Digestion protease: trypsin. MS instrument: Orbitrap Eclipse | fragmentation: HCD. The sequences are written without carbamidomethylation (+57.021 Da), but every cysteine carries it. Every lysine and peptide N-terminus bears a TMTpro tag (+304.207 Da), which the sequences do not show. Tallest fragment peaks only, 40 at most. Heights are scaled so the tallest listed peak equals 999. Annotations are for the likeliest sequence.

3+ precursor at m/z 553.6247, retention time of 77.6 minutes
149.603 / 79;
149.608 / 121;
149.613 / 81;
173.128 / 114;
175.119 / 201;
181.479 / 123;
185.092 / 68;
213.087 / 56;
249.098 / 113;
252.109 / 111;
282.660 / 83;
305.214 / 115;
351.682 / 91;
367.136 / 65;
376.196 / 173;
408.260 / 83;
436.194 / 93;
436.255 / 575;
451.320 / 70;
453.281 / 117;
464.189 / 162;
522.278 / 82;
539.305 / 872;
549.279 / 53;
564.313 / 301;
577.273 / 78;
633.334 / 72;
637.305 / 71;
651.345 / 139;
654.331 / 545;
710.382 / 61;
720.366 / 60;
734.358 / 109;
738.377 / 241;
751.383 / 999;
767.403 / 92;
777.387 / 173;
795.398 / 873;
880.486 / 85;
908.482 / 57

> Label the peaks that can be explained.
y7 751.383
b5 795.398
y5 539.305
b1 436.255
y6 654.331
b2 564.313
b4 738.377
y1 175.119
y7^2 376.196
b5-H2O 777.387
int PDGGH 464.189
b3 651.345
tag ion 305.214
int GGH 252.109
y7-NH3 734.358
a5 767.403
a6 880.486
a1 408.260
y5-NH3 522.278
int PDGGHI 577.273
b3-H2O 633.334
y6-NH3 637.305
int PD-CO 185.092
int DGGH 367.136
a4 710.382
b4-H2O 720.366
b6 908.482
int PD 213.087

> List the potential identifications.
MQSSGIPDGGHIR, very strong

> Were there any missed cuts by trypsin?
Count: 0.

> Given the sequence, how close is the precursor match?
-0.5 ppm, based on a calculated m/z of 553.6250.